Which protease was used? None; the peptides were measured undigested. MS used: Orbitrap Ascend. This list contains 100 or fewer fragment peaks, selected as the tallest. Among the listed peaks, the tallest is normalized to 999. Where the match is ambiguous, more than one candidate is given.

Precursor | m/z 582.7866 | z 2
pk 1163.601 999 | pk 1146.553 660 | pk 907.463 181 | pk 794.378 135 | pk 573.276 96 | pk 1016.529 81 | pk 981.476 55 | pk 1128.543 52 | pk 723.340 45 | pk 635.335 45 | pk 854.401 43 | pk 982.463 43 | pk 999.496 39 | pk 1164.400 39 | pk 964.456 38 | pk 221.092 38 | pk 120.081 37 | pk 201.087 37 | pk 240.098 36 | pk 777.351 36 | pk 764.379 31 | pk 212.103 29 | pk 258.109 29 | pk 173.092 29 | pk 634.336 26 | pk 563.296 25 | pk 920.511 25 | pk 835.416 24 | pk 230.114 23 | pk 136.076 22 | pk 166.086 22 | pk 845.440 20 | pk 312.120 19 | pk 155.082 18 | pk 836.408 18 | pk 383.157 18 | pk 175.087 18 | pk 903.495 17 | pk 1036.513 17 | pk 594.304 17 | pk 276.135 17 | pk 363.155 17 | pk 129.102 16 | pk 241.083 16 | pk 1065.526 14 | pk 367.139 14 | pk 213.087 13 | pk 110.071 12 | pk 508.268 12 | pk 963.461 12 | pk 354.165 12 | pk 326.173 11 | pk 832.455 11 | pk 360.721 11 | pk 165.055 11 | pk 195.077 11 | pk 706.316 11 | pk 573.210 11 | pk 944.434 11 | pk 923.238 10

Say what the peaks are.
166.086 is y1 +F, 594.304 is y5, 723.340 is y6 +E, 794.378 is y7 +A, 907.463 is y8 +I, 1036.513 is y9 +E, 258.109 is b2 +QE, 999.496 is b9, 276.135 is y2-18, 706.316 is y6-17, 777.351 is y7-17, 240.098 is b2-18, 241.083 is b2-17, 354.165 is b3-17, 854.401 is b8-17, 981.476 is b9-18, 982.463 is b9-17, 230.114 is a2, 120.081 is immonium F

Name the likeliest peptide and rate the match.
1) QEIAERGSQF - very high, 99%